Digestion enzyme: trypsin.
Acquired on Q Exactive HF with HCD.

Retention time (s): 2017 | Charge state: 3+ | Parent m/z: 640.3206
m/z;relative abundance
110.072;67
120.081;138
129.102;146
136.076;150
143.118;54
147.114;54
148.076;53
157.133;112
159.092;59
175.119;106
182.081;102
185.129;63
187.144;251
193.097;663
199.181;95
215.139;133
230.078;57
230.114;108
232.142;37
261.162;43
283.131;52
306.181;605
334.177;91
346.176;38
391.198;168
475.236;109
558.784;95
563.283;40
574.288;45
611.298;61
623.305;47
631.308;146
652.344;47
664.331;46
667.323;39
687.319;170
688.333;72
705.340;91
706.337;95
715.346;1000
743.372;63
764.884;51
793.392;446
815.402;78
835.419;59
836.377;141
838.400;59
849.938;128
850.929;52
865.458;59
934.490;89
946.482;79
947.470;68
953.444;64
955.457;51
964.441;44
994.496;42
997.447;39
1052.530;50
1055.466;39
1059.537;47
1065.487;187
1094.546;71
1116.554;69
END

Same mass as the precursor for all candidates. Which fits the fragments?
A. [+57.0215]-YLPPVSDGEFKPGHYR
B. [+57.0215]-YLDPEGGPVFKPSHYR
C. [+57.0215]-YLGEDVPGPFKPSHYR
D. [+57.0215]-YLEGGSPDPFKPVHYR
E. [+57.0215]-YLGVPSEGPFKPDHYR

E, namely [+57.0215]-YLGVPSEGPFKPDHYR.

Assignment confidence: highly likely
Peak identities: 175.119 y1+, 475.236 y3+, 687.319 y5+, 1059.537 y8+, 1116.554 y9+, 558.784 y9++, 623.305 y10++, 715.346 y12++, 764.884 y13++, 793.392 y14++, 849.938 y15++, 334.177 b2+, 391.198 b3+, 706.337 y12-H2O++, 193.097 a1+, 306.181 a2+, 110.072 imm(H), 120.081 imm(F), 136.076 imm(Y)